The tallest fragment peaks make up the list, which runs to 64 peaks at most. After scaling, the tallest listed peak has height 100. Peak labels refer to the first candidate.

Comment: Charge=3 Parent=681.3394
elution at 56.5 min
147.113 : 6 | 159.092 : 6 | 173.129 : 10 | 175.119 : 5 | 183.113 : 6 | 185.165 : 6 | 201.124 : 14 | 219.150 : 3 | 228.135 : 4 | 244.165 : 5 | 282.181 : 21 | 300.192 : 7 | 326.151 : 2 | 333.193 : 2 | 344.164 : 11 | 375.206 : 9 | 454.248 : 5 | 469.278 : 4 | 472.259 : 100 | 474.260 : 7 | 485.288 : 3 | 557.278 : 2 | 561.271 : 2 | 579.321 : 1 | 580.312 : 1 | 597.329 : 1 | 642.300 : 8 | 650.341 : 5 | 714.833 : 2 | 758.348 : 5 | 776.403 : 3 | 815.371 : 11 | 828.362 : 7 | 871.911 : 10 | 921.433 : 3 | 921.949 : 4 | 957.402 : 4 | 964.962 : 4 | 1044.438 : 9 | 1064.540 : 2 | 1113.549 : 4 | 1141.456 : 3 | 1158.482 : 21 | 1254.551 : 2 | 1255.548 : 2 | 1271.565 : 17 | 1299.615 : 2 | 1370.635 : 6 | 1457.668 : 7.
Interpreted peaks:
* 147.113 = y1 +K
* 375.206 = y3 +PM
* 472.259 = y4 +P
* 557.278 = y9(2+)
* 1299.615 = y11 +GE
* 714.833 = y12(2+) +E
* 758.348 = y13(2+) +S
* 815.371 = y14(2+) +N
* 871.911 = y15(2+) +L
* 964.962 = y17(2+) +SV
* 201.124 = b2 +LS
* 300.192 = b3 +V
* 1113.549 = b11
* 454.248 = y4-H2O
* 183.113 = b2-H2O
* 282.181 = b3-H2O
* 597.329 = b6-NH3
* 173.129 = a2
* 228.135 = internal-LN
* 326.151 = internal-PPM
* 642.300 = internal-PSRWD
* 159.092 = W immonium
Plausible peptides:
1. LSVLNSEGEPSRWDPPMK - 99%
Mods: none | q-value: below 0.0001 | Protein: Msx2-interacting protein (Spen, Q62504) | Location: 1343-1360 | Observed mass: 2040.996 Da | Order taken from the database: G8-E9, P10-S11, R12-D14, P16-M17

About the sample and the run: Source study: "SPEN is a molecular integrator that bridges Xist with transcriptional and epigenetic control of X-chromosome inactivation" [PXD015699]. The biological source of the sample is Mus musculus. Experimental condition: material: nuclear extract; extract: GFP-trap immunoprecipitate. Peptides were generated by digestion with trypsin. The mass spectrometer used was Q Exactive HF-X, with HCD as the fragmentation method.